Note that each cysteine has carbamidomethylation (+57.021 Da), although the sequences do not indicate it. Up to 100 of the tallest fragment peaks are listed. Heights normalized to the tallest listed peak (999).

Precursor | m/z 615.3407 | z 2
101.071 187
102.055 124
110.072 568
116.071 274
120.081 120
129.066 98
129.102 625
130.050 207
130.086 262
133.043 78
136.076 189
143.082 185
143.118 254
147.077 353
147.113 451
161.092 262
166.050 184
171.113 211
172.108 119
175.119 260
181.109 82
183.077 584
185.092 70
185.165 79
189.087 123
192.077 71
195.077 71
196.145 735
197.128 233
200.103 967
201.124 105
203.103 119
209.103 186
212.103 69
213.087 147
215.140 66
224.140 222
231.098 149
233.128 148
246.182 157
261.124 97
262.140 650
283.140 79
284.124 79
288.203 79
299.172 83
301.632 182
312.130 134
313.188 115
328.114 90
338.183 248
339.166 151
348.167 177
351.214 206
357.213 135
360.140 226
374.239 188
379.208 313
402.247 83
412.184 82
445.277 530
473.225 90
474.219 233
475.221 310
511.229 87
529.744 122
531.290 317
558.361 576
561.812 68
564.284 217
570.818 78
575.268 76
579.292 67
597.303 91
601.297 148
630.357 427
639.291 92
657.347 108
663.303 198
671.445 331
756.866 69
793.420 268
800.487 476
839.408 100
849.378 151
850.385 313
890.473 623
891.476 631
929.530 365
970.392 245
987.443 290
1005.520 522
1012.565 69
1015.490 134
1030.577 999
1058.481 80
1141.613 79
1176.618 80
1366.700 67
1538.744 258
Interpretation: AQTEEILAQVK (99%)
Modifications: none
Calculated mass: 1228.6663 Da
Protein match: Lens specific (O73676)
Protein positions: 60-70
Organism: Xenopus laevis
Neutral mass: 1228.667 Da
Residues whose order the peaks leave open: A1-Q2
Ion assignments:
mz,ion
101.071,immonium Q
102.055,immonium E
129.102,y1-H2O
130.086,y1-NH3
147.113,y1
172.108,a2
183.077,b2-NH3
200.103,b2
246.182,y2
283.140,b3-H2O
284.124,b3-NH3
299.172,AQV internal
313.188,LAQ internal
357.213,y3-NH3
360.140,TEE internal
374.239,y3
412.184,b4-H2O
445.277,y4
473.225,TEEI internal
558.361,y5
570.818,y10-H2O^2
671.445,y6
800.487,y7
839.408,b8-NH3
929.530,y8
1012.565,y9-H2O
1030.577,y9
1141.613,y10-NH3

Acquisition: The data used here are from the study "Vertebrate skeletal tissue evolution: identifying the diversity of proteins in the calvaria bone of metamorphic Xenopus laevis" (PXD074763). Species of origin: Xenopus laevis. Digest: trypsin. MS instrument: Q Exactive HF-X. Charge deconvolution was applied to those fragments whose charge was readable.